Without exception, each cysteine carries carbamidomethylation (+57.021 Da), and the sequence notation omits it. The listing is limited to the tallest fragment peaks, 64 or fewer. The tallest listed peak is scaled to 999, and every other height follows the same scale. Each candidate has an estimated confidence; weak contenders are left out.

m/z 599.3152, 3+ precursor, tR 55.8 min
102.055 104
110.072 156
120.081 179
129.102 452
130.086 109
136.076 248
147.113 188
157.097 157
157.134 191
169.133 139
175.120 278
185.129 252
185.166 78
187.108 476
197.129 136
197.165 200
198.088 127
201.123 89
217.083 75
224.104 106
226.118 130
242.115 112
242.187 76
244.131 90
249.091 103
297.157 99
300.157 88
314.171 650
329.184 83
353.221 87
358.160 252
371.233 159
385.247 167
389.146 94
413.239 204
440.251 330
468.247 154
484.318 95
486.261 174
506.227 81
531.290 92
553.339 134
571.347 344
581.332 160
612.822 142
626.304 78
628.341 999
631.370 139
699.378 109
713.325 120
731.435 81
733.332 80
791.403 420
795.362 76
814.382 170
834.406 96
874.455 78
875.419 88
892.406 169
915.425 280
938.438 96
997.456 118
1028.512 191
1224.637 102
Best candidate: VGSALGSPVLTTSGNHGNK
Chance of being right: 0.99
Runners-up: none in contention
Formula: C75H126N24O27
Calculated monoisotopic mass: 1794.9224 Da
Precursor mass error: +0.7 ppm
Intensity explained: 24%
Bonds covered: 9 of 18
Protein match: MAM domain-containing protein (DPMN_011703, A0A9D4S236)
Stretches of unproven order: V1-G2, A4-S7, P8-V9, G14-N18
What each peak is: 129.102 [a2]; 915.425 [y9]; 1028.512 [y10]; 147.113 [y1]; 814.382 [y8]; 157.097 [b2]; 110.072 [Imm-H]; 612.822 [y12^2]; 226.118 [b3-H2O]; 713.325 [y7]; 242.115 [internal GSP]; 130.086 [y1-NH3]; 224.104 [internal GSP-H2O]; 1224.637 [y12]; 297.157 [b4-H2O]; 244.131 [b3]; 329.184 [internal GSAL]; 626.304 [y6]

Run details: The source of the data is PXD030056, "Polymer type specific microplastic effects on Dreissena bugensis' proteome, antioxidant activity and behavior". The sample was taken from Dreissena rostriformis bugensis. Recorded for this sample: material: digestive gland. The proteins underwent trypsin digestion. Source instrument: Q Exactive HF-X.